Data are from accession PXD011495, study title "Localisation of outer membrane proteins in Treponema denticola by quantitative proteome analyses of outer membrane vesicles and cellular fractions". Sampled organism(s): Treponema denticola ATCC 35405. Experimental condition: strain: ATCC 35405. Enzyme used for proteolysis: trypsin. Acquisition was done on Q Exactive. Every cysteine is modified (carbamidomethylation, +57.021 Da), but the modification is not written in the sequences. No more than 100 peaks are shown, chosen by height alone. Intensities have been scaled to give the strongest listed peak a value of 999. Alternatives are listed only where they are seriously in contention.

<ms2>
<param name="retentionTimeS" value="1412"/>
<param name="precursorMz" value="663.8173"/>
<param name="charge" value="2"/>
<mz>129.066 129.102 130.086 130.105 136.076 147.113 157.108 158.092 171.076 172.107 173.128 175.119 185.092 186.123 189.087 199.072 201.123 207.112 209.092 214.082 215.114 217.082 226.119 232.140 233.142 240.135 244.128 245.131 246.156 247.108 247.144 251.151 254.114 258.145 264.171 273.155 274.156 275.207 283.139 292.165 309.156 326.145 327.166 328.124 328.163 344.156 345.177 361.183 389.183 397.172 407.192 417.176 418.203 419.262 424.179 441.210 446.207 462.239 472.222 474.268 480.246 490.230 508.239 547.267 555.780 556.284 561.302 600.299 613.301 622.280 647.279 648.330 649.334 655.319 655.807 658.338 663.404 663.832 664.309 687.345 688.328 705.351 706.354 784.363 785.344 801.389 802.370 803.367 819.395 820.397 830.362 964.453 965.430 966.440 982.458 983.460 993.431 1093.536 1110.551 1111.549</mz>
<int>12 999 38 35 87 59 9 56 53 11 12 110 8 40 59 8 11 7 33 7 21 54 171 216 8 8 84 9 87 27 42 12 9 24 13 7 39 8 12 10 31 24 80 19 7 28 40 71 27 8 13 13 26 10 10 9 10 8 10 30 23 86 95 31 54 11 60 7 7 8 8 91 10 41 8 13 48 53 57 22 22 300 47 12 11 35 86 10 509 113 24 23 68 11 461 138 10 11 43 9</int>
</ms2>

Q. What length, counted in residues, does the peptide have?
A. The peptide has 12 residues.

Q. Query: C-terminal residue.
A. Arginine (R).

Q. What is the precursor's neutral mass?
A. M = (m/z − 1.00728) × 2 = 1325.620 Da.

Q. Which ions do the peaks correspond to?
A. 175.119 y1 +R, 232.140 y2 +G, 361.183 y3 +E, 474.268 y4 +I, 561.302 y5 +S, 648.330 y6 +S, 705.351 y7 +G, 819.395 y8 +N, 982.458 y9 +Y, 1110.551 y10 +K, 555.780 y10²⁺, 217.082 b2 +TD, 345.177 b3 +K, 508.239 b4 +Y, 622.280 b5 +N, 157.108 y1-H2O, 158.092 y1-NH3, 215.114 y2-NH3, 344.156 y3-NH3, 687.345 y7-H2O, 688.328 y7-NH3, 801.389 y8-H2O, 802.370 y8-NH3, 964.453 y9-H2O, 965.430 y9-NH3, 1093.536 y10-NH3, 547.267 y10-NH3²⁺, 199.072 b2-H2O, 327.166 b3-H2O, 490.230 b4-H2O, 189.087 a2, 480.246 a4, 173.128 int SI-CO, 201.123 int SI, 244.128 int DK, 264.171 int KY-CO, 292.165 int KY, 407.192 int DKY, 136.076 imm Y, 233.142 y2 isotope, 245.131 int DK isotope, 556.284 y10²⁺ isotope, 649.334 y6 isotope, 706.354 y7 isotope, 803.367 y8-NH3 isotope, 820.397 y8 isotope, 966.440 y9-NH3 isotope, 983.460 y9 isotope, 1111.549 y10 isotope

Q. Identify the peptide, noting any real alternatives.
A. TDKYNGSSIEGR
ID confidence: 99%

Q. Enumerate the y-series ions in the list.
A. y1, y2, y3, y4, y5, y6, y7, y8, y9 and y10.

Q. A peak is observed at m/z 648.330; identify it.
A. The ion observed at m/z 648.330 is y6. It represents the last 6 residues (SSIEGR), charge 1+.

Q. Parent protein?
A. Oxidoreductase, FAD/FMN-binding (TDE_0868, Q73PD1), residues 188 to 199.

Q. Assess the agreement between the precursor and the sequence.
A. Calculation gives m/z 663.8179, hence an error of -0.8 ppm.